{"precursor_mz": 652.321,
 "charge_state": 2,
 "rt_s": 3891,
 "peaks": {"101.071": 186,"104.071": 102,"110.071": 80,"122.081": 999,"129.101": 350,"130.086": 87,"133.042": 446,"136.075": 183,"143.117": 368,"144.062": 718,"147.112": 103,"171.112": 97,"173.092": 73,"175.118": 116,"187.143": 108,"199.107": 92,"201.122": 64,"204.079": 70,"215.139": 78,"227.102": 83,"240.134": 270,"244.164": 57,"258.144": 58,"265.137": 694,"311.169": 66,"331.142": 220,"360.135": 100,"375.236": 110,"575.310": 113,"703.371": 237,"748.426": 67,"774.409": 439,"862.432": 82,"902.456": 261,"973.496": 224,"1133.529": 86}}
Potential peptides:
- VC[Carbamidomethyl]AAGAAQPM[Oxidation]RR (90%)
Mods: carbamidomethylation on C2 and oxidation on M10; Matched intensity: 31%; Backbone bonds with an ion: 6 of 11; Residues whose order the peaks leave open: V1-A3, G5-A6, P9-R11
Assigned peaks: 133.042 is Imm-C(cam), 774.409 is y6, 902.456 is y8, 703.371 is y5, 973.496 is y9, 331.142 is b3, 101.071 is Imm-Q, 175.118 is y1, 575.310 is y4, 360.135 is int(C[Carbamidomethyl]AAG)

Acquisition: Sample conditions: organism: marine phytoplankton community (marine metagenome); material: seawater particulate biomass on GFF filter; setting: coastal Antarctic surface ocean, shipboard incubation. Digestion enzyme: trypsin. Data acquired on Orbitrap Fusion.